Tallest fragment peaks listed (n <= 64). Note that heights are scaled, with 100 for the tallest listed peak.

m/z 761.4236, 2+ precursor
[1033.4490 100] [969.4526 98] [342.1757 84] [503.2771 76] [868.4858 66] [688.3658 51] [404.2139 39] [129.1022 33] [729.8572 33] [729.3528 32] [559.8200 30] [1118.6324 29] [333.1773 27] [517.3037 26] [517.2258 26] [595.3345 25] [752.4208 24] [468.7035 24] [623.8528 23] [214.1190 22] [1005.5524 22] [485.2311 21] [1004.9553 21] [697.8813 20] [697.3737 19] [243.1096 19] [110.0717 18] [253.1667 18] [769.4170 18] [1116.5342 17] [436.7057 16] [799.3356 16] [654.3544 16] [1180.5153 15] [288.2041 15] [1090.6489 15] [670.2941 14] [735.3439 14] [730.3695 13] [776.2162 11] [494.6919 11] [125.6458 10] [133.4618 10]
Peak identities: [(333.1773, "y3 +GEK"), (404.2139, "y4 +A"), (517.3037, "y5 +L"), (654.3544, "y6 +H"), (769.4170, "b7"), (868.4858, "b8 +V"), (1005.5524, "b9 +H"), (503.2771, "b9^2"), (1118.6324, "b10 +L"), (559.8200, "b10^2"), (595.3345, "b11^2 +A"), (623.8528, "b12^2 +G"), (688.3658, "b13^2 +E"), (129.1022, "y1-H2O"), (253.1667, "b2-NH3"), (752.4208, "parent-H2O^2"), (110.0717, "imm(H)")]
First choice: LREEGAIVHLAGEK
Match confidence: 99%
Close rivals: none in contention
Error: +1.0 ppm; Intensity explained: 44%; Order not shown by the fragments: L1-I7
Likely also present: VNQFPHEFSGGM[+15.9949]R/2 at m/z 761.35, with b2 214.1190, b3 342.1757, y6 670.2941, y7 799.3356, y9 1033.4490, y10 1180.5153

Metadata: Sample species: Bacillus atrophaeus ATCC 9372. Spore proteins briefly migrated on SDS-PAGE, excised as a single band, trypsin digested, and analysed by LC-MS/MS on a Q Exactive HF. Sample details: strain: ATCC 9372; material: spores; extract: SDS-PAGE single band, trypsin digest. Enzyme used for proteolysis: trypsin. The instrument used was Q Exactive HF.